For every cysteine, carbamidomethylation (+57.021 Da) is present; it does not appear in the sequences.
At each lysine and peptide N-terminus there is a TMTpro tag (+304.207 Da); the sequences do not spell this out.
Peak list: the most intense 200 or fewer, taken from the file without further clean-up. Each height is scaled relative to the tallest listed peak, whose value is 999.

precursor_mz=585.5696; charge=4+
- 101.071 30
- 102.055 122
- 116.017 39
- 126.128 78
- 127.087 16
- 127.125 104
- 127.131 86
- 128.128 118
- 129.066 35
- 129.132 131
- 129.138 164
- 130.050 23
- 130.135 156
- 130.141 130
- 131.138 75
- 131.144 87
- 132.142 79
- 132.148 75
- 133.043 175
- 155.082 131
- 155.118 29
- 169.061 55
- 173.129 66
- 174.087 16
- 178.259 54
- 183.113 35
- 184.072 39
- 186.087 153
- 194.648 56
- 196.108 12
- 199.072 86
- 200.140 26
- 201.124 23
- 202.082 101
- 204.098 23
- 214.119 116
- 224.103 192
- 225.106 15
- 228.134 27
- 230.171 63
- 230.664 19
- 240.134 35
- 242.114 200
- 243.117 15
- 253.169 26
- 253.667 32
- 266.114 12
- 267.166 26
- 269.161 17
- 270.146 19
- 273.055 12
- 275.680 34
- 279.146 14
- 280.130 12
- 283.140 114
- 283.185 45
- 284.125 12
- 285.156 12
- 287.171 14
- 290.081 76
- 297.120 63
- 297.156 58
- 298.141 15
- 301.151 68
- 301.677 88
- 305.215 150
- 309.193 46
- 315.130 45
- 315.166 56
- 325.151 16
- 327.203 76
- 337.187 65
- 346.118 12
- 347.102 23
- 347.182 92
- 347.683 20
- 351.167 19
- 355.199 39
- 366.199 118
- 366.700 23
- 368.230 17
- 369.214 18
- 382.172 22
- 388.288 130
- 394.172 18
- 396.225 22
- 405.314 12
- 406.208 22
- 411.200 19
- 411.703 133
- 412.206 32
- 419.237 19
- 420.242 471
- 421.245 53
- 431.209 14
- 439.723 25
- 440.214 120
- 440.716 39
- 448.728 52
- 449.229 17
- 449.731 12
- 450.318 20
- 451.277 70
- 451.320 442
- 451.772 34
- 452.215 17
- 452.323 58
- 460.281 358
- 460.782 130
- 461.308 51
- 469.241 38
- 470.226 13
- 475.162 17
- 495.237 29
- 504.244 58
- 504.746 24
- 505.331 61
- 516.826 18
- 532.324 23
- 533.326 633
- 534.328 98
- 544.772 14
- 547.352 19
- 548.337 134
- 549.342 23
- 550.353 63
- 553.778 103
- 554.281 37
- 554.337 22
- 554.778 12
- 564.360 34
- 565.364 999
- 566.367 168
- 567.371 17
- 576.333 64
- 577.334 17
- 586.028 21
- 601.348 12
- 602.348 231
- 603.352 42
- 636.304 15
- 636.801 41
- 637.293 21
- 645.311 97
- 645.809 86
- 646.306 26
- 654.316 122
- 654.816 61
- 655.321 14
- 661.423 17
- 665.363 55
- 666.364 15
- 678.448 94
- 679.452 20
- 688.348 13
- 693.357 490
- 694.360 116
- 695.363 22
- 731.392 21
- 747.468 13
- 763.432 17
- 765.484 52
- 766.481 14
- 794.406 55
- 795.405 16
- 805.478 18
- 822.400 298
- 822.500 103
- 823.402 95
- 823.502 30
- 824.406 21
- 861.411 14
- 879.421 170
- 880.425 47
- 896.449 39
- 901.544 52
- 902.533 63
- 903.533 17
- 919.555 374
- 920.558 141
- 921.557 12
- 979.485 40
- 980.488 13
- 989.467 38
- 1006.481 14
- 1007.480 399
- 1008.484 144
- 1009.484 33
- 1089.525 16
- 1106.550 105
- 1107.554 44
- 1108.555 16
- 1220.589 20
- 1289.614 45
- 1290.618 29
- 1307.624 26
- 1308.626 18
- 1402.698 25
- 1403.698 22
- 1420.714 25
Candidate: DICEGQVNSLPGSINK [secure]
Modifications: only the fixed ones | Elemental formula: C87[13C]14H169N23[15N]4O33S | Bond coverage: 15 of 15 | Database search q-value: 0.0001 | Protein: Complement C3 (C3, P01027) | Location: 1156-1171 | Taxon: Mus musculus | Neutral mass: 2338.249 Da
Peak labels:
101.071	immonium Q
102.055	immonium E
126.128	reporter
127.087	int(PG-CO)
127.125	reporter
127.131	reporter
128.128	reporter
129.132	reporter
129.138	reporter
130.135	reporter
130.141	reporter
131.138	reporter
131.144	reporter
132.142	reporter
132.148	reporter
133.043	immonium C(cam)
155.082	int(PG)
173.129	int(SL-CO)
174.087	int(NS-CO)
183.113	int(SL-H2O)
184.072	int(NS-H2O)
186.087	int(GQ)
200.140	int(QV-CO)
201.124	int(SL)
202.082	int(NS)
214.119	int(VN)
224.103	int(PGS-H2O)
225.106	int(PGS-H2O) M+1
228.134	int(QV)
242.114	int(PGS)
243.117	int(PGS) M+1
283.140	int(VNS-H2O)
283.185	y2^2
285.156	int(GQV)
290.081	int(CE)
297.120	int(EGQ-H2O)
297.156	int(NSL-H2O)
301.151	int(VNS)
305.215	cleaved tag
315.130	int(EGQ)
315.166	int(NSL)
347.102	int(CEG)
355.199	int(SLPG)
420.242	b1
421.245	b1 M+1
451.277	y6-H2O^2
451.320	y1
451.772	y6-NH3^2
452.323	y1 M+1
460.281	y6^2
460.782	y6^2 M+1
469.241	int(PGSIN)
475.162	int(CEGQ)
505.331	a2
516.826	y7^2
533.326	b2
534.328	b2 M+1
547.352	y2-H2O
548.337	y2-NH3
549.342	y2-NH3 M+1
565.364	y2
566.367	y2 M+1
567.371	y2 M+2
661.423	y3-NH3
665.363	a3
666.364	a3 M+1
678.448	y3
679.452	y3 M+1
693.357	b3
694.360	b3 M+1
695.363	b3 M+2
747.468	y4-H2O
765.484	y4
766.481	y4 M+1
794.406	a4
795.405	a4 M+1
805.478	y5-NH3
822.400	b4
822.500	y5
823.402	b4 M+1
823.502	y5 M+1
824.406	b4 M+2
861.411	b5-H2O
879.421	b5
880.425	b5 M+1
901.544	y6-H2O
902.533	y6-NH3
903.533	y6-NH3 M+1
919.555	y6
920.558	y6 M+1
921.557	y6 M+2
979.485	a6
980.488	a6 M+1
989.467	b6-H2O
1007.480	b6
1008.484	b6 M+1
1009.484	b6 M+2
1089.525	b7-NH3
1106.550	b7
1107.554	b7 M+1
1108.555	b7 M+2
1220.589	b8
1289.614	b9-H2O
1290.618	b9-H2O M+1
1307.624	b9
1308.626	b9 M+1
1402.698	b10-H2O
1403.698	b10-H2O M+1
1420.714	b10

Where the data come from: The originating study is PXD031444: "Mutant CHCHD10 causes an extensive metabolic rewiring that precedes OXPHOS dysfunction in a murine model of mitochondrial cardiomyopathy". Material from Mus musculus was analysed. Proteolysis: trypsin. Tandem mass spectra were obtained on Orbitrap Fusion Lumos by means of HCD fragmentation.